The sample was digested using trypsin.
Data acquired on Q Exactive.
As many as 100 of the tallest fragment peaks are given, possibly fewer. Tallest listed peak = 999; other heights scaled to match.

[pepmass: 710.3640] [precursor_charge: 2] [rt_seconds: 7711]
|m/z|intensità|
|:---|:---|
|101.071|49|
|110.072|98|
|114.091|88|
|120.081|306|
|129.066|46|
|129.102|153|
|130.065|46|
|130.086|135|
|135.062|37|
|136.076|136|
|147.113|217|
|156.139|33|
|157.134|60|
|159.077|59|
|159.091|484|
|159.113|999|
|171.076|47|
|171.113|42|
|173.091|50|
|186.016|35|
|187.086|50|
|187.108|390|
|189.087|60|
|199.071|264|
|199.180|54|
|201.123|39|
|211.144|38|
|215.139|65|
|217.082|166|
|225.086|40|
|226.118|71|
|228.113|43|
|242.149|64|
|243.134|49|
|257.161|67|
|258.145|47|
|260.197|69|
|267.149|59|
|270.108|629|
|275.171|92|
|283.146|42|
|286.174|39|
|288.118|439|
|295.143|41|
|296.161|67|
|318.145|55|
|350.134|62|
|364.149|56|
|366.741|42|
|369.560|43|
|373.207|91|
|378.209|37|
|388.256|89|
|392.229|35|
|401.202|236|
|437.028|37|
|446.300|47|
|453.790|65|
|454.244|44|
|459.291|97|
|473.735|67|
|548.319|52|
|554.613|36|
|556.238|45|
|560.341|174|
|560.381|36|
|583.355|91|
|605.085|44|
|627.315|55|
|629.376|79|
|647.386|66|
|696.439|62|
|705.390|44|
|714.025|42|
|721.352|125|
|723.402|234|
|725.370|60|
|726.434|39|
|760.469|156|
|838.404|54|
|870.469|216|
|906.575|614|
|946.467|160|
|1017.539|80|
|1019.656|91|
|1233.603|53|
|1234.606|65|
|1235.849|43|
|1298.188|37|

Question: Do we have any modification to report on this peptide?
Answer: No, none to report.

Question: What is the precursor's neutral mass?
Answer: The neutral mass is 1418.713 Da, from (m/z − 1.00728) × 2.

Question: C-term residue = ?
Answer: Lysine (K)

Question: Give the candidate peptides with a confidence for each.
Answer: SVTDFFYTALQK
Confidence: 0.99

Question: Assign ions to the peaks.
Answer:
| m/z | ion |
|---|---|
| 101.071 | Q immonium |
| 120.081 | F immonium |
| 129.102 | y1-H2O |
| 130.086 | y1-NH3 |
| 136.076 | Y immonium |
| 147.113 | y1 |
| 159.113 | a2 |
| 187.108 | b2 |
| 257.161 | y2-H2O |
| 258.145 | y2-NH3 |
| 275.171 | y2 |
| 286.174 | int(TAL) |
| 364.149 | int(TDF) |
| 388.256 | y3 |
| 459.291 | y4 |
| 560.341 | y5 |
| 705.390 | y6-H2O |
| 723.402 | y6 |
| 870.469 | y7 |
| 1017.539 | y8 |
| 1233.603 | y10 |
| 1234.606 | y10 13C |
Likely co-fragmented peptide: DTAIIPLLHSVLK [z=2] - b2 217.082, y2 260.197, b3 288.118, b4 401.202, y5 583.355, y6 696.439, y8 906.575, y9 1019.656